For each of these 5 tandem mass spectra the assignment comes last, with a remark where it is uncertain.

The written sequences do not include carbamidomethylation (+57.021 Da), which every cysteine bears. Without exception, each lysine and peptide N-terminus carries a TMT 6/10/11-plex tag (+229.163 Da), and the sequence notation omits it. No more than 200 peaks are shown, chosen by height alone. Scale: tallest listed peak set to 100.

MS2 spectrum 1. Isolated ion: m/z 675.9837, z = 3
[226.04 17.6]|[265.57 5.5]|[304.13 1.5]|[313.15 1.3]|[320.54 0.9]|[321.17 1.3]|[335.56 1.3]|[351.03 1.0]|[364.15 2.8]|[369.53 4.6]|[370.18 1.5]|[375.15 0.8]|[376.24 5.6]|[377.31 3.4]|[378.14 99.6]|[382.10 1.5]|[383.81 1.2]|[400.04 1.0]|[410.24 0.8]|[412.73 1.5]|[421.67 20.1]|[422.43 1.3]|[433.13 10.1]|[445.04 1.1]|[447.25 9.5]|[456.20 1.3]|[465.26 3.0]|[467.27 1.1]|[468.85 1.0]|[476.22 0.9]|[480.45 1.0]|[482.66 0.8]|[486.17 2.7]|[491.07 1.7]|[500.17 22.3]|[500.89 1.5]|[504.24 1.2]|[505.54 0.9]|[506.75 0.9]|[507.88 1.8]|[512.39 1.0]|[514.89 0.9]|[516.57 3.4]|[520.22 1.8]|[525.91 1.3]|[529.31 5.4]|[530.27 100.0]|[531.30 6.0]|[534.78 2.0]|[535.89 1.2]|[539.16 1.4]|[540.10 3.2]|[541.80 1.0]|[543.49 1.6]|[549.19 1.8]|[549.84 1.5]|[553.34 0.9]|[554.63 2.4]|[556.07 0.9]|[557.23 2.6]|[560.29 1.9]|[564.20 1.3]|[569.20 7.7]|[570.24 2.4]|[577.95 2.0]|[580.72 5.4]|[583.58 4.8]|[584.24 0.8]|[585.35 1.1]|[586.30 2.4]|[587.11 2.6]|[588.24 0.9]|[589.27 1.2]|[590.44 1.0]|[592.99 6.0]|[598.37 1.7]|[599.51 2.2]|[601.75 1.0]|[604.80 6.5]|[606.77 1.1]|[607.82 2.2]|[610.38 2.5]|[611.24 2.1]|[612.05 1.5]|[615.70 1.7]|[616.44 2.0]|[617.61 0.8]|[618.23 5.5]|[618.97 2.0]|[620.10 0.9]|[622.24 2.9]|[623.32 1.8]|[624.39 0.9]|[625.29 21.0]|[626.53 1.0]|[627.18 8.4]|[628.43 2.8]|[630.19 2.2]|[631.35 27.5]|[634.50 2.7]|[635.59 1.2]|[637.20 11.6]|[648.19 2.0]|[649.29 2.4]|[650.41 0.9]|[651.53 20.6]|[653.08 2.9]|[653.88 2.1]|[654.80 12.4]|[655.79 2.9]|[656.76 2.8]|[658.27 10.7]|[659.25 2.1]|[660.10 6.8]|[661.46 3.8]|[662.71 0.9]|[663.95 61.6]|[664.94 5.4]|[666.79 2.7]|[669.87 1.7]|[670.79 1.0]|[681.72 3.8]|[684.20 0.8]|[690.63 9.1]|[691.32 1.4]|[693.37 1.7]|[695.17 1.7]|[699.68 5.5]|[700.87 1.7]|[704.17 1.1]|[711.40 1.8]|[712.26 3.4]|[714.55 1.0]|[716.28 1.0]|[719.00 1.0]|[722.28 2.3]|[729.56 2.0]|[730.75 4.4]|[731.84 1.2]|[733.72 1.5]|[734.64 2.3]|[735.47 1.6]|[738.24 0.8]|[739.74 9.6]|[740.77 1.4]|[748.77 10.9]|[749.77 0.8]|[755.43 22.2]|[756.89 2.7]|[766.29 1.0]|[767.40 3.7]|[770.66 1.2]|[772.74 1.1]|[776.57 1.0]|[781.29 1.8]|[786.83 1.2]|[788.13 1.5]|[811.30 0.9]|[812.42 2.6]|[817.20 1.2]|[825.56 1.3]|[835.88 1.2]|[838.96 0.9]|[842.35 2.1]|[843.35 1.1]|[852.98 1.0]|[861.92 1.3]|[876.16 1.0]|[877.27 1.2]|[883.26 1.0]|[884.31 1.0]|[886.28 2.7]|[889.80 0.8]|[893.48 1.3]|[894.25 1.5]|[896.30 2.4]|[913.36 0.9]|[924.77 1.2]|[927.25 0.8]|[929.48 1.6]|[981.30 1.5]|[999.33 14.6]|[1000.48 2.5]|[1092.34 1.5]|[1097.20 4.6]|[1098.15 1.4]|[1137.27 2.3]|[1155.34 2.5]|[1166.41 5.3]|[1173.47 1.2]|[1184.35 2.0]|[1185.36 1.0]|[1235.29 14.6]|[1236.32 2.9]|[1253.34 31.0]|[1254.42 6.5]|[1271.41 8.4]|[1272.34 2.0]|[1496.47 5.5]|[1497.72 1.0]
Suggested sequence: AM(ox)S(ph)TTS(ph)ISSPQPGK
Match probability: 0.35
Competing matches: AM(ox)ST(ph)TS(ph)ISSPQPGK (0.25); AM(ox)S(ph)TT(ph)SISSPQPGK (0.15); AM(ox)STT(ph)S(ph)ISSPQPGK (0.10)
The doubt is over which residue is modified.
Protein's organism: Homo sapiens
Interpreted peaks (top candidate): y3^2 (265.57); y1 (376.24); y5^2 (378.14); y6^2 (421.67); y2 (433.13); y7^2 (465.26); b7-H3PO4^2 (500.17); y3 (530.27); y3 M+1 (531.30); b4-H3PO4 (618.23); b9-H2O^2 (627.18); y4 (658.27); y4 M+1 (659.25); b11-H2O^2 (739.74); b11^2 or b12-H3PO4^2 (748.77); y5 (755.43); y6 (842.35); y6 M+1 (843.35); b6-H3PO4 (886.28); b7-H3PO4 (999.33); b7-H3PO4 M+1 (1000.48); b8-H2O (1166.41); b8 (1184.35); b8 M+1 (1185.36); b9-H2O (1253.34); b9-H2O M+1 (1254.42); b9 (1271.41); b9 M+1 (1272.34); b11 (1496.47)

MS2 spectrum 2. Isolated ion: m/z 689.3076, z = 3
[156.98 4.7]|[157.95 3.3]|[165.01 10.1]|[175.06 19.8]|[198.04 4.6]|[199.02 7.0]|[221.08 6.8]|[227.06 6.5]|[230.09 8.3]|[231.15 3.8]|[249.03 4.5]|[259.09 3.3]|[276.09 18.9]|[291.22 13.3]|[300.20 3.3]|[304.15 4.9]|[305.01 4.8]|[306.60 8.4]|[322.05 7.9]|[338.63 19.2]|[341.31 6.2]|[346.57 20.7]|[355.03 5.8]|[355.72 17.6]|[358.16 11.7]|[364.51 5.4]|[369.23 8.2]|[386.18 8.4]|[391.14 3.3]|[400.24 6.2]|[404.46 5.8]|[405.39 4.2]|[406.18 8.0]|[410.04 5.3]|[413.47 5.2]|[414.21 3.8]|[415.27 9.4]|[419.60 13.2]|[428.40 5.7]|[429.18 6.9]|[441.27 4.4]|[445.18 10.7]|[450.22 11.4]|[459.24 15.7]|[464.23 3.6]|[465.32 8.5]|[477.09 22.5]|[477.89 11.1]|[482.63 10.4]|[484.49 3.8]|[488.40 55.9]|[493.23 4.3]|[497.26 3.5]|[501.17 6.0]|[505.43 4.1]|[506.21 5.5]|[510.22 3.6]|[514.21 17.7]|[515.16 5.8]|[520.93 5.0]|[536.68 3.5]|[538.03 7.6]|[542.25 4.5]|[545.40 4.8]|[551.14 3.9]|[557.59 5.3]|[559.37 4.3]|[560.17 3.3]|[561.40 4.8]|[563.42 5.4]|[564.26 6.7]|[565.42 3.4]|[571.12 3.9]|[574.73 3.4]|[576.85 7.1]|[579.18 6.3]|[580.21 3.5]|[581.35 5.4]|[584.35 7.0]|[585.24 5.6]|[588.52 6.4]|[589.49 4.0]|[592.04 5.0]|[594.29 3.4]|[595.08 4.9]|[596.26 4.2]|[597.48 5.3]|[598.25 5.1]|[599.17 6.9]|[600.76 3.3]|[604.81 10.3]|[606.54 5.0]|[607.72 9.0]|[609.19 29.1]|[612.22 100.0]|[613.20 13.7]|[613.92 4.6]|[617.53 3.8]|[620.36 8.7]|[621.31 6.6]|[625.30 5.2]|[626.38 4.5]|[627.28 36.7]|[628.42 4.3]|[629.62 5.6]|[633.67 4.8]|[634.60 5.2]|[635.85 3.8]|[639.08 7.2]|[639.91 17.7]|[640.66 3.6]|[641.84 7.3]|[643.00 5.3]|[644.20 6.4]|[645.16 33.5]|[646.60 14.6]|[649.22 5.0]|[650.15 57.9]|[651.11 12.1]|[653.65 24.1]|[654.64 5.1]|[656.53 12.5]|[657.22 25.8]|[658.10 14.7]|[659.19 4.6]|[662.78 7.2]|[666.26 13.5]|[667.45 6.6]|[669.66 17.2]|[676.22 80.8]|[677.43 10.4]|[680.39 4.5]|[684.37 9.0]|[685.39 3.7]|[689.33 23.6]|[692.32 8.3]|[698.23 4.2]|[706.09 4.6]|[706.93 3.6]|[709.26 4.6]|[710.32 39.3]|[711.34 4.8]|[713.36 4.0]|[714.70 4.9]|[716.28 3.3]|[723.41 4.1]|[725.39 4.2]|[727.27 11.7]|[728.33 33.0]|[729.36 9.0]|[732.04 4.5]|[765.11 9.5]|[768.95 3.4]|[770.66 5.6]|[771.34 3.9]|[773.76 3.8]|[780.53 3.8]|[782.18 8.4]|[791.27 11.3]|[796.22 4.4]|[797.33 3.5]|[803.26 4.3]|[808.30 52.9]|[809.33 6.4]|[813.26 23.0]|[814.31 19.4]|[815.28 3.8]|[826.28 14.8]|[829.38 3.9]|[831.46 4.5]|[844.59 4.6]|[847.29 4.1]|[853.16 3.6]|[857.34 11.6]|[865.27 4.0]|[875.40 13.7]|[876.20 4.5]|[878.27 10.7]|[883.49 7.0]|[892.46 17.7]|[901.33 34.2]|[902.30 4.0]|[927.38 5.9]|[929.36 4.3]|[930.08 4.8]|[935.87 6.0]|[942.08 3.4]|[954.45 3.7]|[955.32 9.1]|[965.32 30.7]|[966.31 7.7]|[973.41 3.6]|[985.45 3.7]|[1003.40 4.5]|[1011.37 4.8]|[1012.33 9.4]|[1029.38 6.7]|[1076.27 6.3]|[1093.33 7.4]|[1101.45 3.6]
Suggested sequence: QSS(ph)LTFQSSDPEQM(ox)R
Match probability: 0.70
Competing matches: QSSLT(ph)FQSSDPEQM(ox)R (0.25)
The doubt is over which residue is modified.
Protein's organism: Homo sapiens
Interpreted peaks (top candidate): y1 (175.06); y2 (322.05); y5^2 (338.63); b1 (358.16); b2 (445.18); y3 (450.22); b3-H3PO4 (514.21); b3-H3PO4 M+1 (515.16); y4 (579.18); b3 (612.22); b3 M+1 (613.20); b4-H3PO4 (627.28); b4-H3PO4 M+1 (628.42); y5 (676.22); b5-H3PO4 or y12^2 (728.33); y6 (791.27); b5 (826.28); b6-H3PO4 (875.40); b6-H3PO4 M+1 (876.20); y7 (878.27); b6-H2O (955.32); y8 (965.32); y8 M+1 (966.31); b6 (973.41); b7 (1101.45)

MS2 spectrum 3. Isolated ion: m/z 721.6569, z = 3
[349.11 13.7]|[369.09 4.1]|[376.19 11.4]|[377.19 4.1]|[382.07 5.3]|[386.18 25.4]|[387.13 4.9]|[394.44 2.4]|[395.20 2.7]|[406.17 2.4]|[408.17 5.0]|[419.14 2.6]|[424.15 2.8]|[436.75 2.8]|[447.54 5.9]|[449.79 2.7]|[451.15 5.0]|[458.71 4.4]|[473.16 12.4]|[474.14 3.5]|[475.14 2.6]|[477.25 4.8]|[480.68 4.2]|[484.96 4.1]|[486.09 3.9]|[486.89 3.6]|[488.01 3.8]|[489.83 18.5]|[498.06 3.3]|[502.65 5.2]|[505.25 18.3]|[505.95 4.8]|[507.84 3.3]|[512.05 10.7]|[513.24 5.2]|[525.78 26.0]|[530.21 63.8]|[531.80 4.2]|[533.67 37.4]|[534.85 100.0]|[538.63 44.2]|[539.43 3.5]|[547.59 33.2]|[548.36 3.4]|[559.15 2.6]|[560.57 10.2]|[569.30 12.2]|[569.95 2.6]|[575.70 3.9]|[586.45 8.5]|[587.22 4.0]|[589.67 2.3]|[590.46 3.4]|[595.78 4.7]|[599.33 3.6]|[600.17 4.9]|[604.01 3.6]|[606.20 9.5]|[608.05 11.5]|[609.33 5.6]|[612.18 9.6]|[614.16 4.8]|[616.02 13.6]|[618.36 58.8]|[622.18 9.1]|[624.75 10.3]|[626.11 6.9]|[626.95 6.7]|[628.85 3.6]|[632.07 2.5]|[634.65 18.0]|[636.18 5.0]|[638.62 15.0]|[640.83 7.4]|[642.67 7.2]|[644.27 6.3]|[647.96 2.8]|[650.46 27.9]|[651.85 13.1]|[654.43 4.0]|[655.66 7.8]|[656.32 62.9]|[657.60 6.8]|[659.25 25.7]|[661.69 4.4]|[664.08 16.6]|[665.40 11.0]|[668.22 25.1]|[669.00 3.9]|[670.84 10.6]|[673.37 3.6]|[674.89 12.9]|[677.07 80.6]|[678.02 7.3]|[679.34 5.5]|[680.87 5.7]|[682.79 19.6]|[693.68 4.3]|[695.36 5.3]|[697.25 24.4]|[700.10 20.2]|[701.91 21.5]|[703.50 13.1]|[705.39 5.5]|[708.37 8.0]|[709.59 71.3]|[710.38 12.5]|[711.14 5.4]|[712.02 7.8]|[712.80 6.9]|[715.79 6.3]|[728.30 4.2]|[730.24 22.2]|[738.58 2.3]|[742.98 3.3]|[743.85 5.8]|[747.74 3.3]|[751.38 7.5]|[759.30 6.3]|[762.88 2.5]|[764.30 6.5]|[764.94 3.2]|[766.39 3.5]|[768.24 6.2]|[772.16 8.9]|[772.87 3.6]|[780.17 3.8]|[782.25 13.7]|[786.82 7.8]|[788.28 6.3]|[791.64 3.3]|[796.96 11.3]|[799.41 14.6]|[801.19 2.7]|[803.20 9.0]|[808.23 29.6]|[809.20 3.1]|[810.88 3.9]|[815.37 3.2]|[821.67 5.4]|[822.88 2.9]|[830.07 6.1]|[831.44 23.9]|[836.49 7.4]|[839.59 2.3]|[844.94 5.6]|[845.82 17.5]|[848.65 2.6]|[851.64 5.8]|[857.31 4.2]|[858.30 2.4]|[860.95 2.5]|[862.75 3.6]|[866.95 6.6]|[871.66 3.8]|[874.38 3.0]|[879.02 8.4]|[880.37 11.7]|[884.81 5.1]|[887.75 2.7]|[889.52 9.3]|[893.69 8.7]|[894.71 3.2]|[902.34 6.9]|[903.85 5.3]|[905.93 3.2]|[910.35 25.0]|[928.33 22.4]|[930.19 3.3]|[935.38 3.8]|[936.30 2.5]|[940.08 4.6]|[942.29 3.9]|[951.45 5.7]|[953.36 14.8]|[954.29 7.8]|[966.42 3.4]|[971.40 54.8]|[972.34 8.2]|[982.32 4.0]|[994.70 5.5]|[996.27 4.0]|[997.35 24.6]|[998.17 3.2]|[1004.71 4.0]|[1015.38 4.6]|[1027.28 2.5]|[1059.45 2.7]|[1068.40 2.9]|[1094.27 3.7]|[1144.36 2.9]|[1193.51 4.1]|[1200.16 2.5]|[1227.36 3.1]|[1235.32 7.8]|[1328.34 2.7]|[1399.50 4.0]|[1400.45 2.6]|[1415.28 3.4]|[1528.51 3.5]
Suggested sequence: TS(ph)ETSIS(ph)PPGSSIGSPNR
Match probability: 0.65
Competing matches: T(ph)SETSIS(ph)PPGSSIGSPNR (0.15); TSET(ph)SIS(ph)PPGSSIGSPNR (0.10)
The doubt is over which residue is modified.
Protein's organism: Homo sapiens
Interpreted peaks (top candidate): y3 (386.18); y3 M+1 (387.13); y4 (473.16); y4 M+1 (474.14); b2 (498.06); y11-H2O^2 (525.78); y5 (530.21); y11^2 (534.85); y12-H3PO4^2 (569.30); y12^2 (618.36); b10-H3PO4^2 (624.75); b11-H3PO4^2 (668.22); y13^2 (674.89); b4 (728.30); y7 (730.24); b14-H3PO4^2 (796.96); b13-H2O^2 (808.23); b14^2 (845.82); y9 (874.38); b15-H2O^2 (880.37); b15^2 (889.52); b6-H2O (910.35); b6 (928.33); y10-H2O (953.36); y10-H2O M+1 (954.29); y10 (971.40); y10 M+1 (972.34); b7-H3PO4 (997.35); b7-H3PO4 M+1 (998.17); y11 (1068.40)

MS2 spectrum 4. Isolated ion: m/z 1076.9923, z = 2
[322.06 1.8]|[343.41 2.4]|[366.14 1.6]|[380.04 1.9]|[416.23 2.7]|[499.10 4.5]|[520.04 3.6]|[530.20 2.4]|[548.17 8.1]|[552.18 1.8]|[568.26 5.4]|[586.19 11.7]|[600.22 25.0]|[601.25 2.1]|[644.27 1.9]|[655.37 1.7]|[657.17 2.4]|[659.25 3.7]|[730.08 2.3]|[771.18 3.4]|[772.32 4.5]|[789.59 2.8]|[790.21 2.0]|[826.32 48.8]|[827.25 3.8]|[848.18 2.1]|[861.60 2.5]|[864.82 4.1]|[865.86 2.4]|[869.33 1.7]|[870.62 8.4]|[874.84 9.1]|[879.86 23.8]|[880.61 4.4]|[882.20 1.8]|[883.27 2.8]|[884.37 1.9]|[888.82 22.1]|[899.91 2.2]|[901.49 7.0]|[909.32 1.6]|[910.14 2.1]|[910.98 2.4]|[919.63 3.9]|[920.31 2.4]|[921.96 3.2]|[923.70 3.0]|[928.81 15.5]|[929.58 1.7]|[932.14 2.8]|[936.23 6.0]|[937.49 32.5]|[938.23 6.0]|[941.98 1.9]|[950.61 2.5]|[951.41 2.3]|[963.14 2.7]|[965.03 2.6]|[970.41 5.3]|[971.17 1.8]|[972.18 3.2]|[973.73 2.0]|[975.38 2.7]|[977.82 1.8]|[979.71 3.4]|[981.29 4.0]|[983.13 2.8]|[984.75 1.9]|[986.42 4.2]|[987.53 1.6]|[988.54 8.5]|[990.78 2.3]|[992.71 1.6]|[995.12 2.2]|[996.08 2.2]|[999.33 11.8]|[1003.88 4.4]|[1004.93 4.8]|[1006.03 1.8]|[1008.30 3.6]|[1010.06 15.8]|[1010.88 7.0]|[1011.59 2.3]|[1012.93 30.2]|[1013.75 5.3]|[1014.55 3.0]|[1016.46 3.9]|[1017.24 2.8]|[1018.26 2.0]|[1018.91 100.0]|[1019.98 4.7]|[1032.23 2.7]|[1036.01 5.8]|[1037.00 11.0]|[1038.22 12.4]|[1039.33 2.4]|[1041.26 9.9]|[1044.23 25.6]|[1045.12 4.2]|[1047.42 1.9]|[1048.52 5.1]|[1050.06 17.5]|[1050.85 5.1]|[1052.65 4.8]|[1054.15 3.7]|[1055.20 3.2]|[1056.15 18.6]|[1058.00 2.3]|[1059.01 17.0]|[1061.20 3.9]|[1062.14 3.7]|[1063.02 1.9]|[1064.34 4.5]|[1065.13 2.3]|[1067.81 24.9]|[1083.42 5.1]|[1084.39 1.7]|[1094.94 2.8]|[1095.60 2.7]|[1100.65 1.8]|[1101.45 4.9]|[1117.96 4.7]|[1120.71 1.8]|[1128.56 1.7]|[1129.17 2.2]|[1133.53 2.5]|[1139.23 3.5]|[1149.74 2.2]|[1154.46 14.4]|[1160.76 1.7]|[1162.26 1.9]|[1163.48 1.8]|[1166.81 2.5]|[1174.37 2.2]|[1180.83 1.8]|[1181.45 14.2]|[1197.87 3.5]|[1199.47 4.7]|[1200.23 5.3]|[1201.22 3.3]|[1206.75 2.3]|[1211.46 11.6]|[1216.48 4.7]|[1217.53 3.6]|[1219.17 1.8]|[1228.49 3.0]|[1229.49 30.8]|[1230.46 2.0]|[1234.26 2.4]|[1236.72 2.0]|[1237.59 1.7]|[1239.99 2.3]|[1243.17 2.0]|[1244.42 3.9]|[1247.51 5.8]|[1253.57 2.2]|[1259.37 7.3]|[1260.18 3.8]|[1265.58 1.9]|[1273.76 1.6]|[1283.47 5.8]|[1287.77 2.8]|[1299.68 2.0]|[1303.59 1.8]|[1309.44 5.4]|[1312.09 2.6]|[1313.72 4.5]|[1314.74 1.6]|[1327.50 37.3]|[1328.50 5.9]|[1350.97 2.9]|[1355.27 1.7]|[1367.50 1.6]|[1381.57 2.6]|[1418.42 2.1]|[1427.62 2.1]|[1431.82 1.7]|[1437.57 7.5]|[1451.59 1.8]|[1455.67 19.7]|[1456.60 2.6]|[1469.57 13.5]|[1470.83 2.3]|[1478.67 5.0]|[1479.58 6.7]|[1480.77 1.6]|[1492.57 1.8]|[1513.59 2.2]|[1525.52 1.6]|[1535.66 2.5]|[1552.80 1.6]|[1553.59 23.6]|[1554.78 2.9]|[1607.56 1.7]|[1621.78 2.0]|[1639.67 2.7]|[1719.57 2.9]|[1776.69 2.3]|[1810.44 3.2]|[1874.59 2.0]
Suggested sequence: LSSS(ph)WESLQPEPSHPY
Match probability: 0.40
Competing matches: LSS(ph)SWESLQPEPSHPY (0.35); LS(ph)SSWESLQPEPSHPY (0.25)
The doubt is over which residue is modified.
Protein's organism: Homo sapiens
Interpreted peaks (top candidate): y3 (416.23); b4-H3PO4 (586.19); y5 (600.22); y5 M+1 (601.25); b5-H3PO4 (772.32); y7 (826.32); y7 M+1 (827.25); b14-H3PO4^2 (888.82); b6-H3PO4 (901.49); b14-H2O^2 (928.81); b15-H3PO4^2 (937.49); b6-H2O (981.29); b7-H3PO4 (988.54); b6 (999.33); prec-H2O^2 (1067.81); b8-H3PO4 (1101.45); y10 (1154.46); b8-H2O (1181.45); b8 (1199.47); b9-H3PO4 (1229.49); b9-H3PO4 M+1 (1230.46); y11 (1283.47); b9-H2O (1309.44); b9 (1327.50); b9 M+1 (1328.50); b11-H3PO4 (1455.67); b11-H3PO4 M+1 (1456.60); y12 (1469.57); b11-H2O (1535.66); b11 (1553.59); b11 M+1 (1554.78); b13-H3PO4 (1639.67)

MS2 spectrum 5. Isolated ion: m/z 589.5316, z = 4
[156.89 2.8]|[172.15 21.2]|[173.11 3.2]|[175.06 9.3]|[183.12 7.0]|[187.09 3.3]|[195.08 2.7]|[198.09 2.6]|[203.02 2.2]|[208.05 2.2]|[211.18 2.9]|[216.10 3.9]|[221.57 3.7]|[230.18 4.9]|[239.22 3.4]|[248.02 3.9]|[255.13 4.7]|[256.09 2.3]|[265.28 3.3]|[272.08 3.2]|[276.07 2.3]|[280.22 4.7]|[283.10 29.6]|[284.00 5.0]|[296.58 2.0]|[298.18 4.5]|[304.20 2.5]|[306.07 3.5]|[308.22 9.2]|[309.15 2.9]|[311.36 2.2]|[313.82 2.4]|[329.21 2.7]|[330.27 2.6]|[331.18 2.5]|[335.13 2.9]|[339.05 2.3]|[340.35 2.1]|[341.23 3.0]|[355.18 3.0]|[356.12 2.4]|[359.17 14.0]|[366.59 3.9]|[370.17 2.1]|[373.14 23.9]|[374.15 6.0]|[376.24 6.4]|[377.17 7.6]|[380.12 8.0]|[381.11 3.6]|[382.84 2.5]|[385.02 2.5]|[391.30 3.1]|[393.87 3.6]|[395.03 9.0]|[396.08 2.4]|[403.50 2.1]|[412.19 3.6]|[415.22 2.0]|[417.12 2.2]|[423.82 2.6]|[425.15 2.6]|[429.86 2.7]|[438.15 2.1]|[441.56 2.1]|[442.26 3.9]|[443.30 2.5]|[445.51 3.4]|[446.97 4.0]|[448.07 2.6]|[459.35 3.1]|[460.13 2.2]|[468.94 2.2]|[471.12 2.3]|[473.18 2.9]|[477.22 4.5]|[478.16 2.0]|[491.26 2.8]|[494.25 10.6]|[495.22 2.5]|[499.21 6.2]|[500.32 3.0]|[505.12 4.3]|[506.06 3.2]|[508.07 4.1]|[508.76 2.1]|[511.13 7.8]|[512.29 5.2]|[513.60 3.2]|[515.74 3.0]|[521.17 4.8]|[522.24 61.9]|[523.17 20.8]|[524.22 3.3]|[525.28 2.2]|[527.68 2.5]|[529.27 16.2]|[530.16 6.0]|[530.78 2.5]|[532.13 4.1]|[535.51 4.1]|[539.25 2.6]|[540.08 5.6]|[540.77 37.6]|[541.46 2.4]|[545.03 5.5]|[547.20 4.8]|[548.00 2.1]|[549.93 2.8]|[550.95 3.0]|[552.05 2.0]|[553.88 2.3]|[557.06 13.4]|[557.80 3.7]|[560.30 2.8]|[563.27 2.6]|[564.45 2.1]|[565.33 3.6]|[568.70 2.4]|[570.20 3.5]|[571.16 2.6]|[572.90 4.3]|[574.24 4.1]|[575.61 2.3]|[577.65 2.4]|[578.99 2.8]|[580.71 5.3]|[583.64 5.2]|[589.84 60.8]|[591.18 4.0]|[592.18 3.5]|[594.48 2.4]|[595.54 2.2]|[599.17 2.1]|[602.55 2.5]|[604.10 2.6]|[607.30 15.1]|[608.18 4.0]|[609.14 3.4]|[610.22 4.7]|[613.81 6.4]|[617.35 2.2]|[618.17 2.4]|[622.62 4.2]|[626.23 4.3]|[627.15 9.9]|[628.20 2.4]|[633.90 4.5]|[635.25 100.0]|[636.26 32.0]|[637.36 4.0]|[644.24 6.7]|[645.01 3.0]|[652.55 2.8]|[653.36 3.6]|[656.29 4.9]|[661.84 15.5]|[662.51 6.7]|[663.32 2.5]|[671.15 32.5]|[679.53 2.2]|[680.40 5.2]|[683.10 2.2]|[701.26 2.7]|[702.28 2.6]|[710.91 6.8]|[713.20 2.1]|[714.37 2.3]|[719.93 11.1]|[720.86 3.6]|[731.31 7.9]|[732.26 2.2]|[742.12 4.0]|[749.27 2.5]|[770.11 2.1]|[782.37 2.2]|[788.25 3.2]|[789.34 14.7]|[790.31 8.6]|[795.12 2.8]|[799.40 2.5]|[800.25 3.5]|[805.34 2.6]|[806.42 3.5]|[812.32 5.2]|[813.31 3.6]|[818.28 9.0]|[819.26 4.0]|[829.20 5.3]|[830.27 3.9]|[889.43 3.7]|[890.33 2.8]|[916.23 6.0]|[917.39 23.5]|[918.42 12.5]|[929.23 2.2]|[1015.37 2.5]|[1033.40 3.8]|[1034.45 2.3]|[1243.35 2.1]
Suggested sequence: EYIPGQPPLSQSSDSS(ph)PTR
Match probability: 0.98
Competing matches: none
Elemental formula: C95[13C]4H157N25[15N]O38P
Matched intensity: 38%
Protein's organism: Homo sapiens
Residues whose order the peaks leave open: P4-G5, P8-Q11, S13-D14, S15-S16
Interpreted peaks: y1 (175.06); y2 (276.07); b1 (359.17); y3 (373.14); y3 M+1 (374.15); a2 (494.25); b2 (522.24); b2 M+1 (523.17); y5-H3PO4 (529.27); y5-H3PO4 M+1 (530.16); y10-H2O^2 (557.06); a3 (607.30); y5 (627.15); y5 M+1 (628.20); b3 (635.25); b3 M+1 (636.26); y6-H3PO4 (644.24); y12^2 (671.15); y13^2 (719.93); b5 (789.34); b5 M+1 (790.31); y8-H3PO4 (818.28); y8-H3PO4 M+1 (819.26); y7 (829.20); y8 (916.23); b6 or y17^2 (917.39)

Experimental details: Species of origin: Homo sapiens. The experiment used Orbitrap Fusion as its mass spectrometer. Expect fragment mass errors of up to 0.5 m/z.